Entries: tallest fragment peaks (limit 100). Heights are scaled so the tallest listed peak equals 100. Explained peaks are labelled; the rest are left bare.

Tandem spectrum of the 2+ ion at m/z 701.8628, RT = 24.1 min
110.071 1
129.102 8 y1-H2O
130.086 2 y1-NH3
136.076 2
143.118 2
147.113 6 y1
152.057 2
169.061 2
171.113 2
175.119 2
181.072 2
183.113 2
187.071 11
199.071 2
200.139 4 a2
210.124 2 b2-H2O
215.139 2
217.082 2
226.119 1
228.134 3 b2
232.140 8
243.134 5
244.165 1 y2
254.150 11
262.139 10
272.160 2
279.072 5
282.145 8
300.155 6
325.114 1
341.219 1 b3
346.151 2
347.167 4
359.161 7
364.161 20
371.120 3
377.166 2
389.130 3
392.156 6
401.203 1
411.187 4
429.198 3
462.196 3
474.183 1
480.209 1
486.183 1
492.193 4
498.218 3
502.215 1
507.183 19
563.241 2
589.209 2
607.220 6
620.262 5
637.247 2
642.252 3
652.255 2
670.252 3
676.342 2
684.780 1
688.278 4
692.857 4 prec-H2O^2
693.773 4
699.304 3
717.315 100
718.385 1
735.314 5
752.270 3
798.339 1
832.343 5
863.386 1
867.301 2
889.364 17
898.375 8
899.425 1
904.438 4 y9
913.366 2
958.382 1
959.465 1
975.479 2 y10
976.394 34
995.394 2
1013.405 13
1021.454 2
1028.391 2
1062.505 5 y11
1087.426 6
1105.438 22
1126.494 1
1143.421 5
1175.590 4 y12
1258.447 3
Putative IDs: {"QVISAGEGTTQSPK": "90%"}
Chemical formula: C58H99N17O23; Calculated mass: 1401.7100 Da; Error: +0.8 ppm; Bonds covered: 6 of 13; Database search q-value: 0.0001; Taxon: Mus musculus; Residues the ladder does not order: Q1-V2, G6-S12
Likely interfering peptide: EGIESGDPGTDDGR [z=2] - 175.12 [y1] | 187.07 [b2] | 232.14 [y2] | 300.16 [b3] | 347.17 [y3] | 429.20 [b4] | 462.20 [y4] | 563.24 [y5] | 620.26 [y6] | 688.28 [b7] | 717.32 [y7] | 832.34 [y8] | 889.36 [y9] | 976.39 [y10] | 1105.44 [y11]

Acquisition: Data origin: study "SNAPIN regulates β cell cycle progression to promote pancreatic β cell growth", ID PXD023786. Sampled organism(s): Mus musculus. Sample details: strain: Min6; material: pancreatic beta cell line cells; treatment: anti-Flag pull-down; extract: Flag immunoprecipitation eluate. Protease for the digest: trypsin. The peptide ions were fragmented by HCD; the mass spectrometer was Orbitrap Fusion Lumos.